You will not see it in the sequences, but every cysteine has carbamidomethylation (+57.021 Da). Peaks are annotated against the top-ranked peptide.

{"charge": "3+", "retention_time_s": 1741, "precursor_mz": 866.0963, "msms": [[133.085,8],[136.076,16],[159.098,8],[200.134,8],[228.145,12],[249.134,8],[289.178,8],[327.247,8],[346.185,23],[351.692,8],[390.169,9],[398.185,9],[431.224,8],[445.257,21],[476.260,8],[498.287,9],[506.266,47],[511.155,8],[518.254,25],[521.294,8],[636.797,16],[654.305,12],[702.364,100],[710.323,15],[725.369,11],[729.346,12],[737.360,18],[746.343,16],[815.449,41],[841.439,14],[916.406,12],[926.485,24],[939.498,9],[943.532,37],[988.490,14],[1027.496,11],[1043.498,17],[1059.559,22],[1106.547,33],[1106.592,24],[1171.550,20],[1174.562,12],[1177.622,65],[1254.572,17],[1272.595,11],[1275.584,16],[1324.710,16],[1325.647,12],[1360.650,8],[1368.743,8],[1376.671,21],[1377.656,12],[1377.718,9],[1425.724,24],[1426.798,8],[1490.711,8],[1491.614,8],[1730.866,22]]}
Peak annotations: 702.364: y6; 351.692: y6 2+; 815.449: y7 +I; 1106.592: y9 +YQ; 1177.622: y10 +A; 1425.724: y12 +TF; 841.439: y14 2+ +QQ; 431.224: b4; 518.254: b5 +S; 729.346: b7 +PN; 1043.498: b9 +WQ; 1171.550: b10 +Q; 1272.595: b11 +T; 636.797: b11 2+; 710.323: b12 2+ +F; 1490.711: b13 +A; 926.485: y8-NH3; 1254.572: b11-H2O; 398.185: internal-PNW; 136.076: imm Y
Likeliest peptide: KNSTSPNWQQTFAYQIPESELK (very high, 99%)
Chemical formula: C116H174N30O38
Theoretical neutral mass: 2595.2605 Da
Precursor error: +2.5 ppm
Source protein: C2 domain-containing protein (T265_03149, A0A075A497)
Position in protein: 159-180
Precursor neutral mass: 2595.267 Da
Residues whose order the peaks leave open: K1-T4, P6-N7, Y14-Q15, P17-K22

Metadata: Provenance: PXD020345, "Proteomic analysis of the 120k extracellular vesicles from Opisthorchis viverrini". The sample comes from Opisthorchis viverrini. Recorded for this sample: material: 120k extracellular vesicles from adult worm excretory/secretory products; medium: RPMI 1640 with 1% glucose; fraction: gel slice 3. Enzyme: trypsin. The data come from TripleTOF 6600.